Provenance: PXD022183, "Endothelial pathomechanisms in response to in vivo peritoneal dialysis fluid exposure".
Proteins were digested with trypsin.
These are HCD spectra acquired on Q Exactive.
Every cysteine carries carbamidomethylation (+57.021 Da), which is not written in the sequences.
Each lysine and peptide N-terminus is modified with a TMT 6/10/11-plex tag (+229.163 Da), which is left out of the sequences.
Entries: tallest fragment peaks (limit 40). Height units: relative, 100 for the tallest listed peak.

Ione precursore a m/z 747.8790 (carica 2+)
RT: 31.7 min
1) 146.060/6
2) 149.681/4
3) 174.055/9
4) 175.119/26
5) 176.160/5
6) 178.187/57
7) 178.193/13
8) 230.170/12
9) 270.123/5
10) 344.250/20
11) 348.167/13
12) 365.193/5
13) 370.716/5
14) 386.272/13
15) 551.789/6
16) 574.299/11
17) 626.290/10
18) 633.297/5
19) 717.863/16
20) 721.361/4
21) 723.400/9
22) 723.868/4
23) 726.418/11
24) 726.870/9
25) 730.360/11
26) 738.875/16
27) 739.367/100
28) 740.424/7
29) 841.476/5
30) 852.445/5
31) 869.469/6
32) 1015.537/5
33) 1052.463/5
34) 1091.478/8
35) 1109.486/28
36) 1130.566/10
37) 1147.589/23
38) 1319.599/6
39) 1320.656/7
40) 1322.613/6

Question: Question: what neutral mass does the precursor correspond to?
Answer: By the relation M = (m/z − 1.00728) × 2, M is 1493.743 Da.

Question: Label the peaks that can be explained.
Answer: {"175.119": "y(1)", "230.170": "tag ion", "348.167": "y(2)-NH3", "365.193": "y(2)", "370.716": "b(5) 2+", "386.272": "b(1)", "626.290": "y(5)", "723.400": "b(5)-NH3", "738.875": "parent-H2O 2+", "739.367": "parent-NH3 2+", "740.424": "b(5)", "841.476": "a(6)", "852.445": "b(6)-NH3", "869.469": "b(6)", "1052.463": "y(9)", "1091.478": "y(10)-H2O", "1109.486": "y(10)", "1130.566": "b(9)"}

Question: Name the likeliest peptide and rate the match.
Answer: RGPAEESSSW(kyn)R (90%)

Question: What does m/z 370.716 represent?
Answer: Peak at m/z 370.716, assigned b(5) 2+: the first 5 residues (RGPAE), charge 2+.

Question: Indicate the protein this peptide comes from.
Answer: Eukaryotic translation initiation factor 3 subunit A (EIF3A, Q14152), residues 1250 to 1260.

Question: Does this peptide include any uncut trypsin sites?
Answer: Yes: after R1 (1 in all).

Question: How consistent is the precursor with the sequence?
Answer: The m/z calculates to 747.8786, so the error is +0.6 ppm.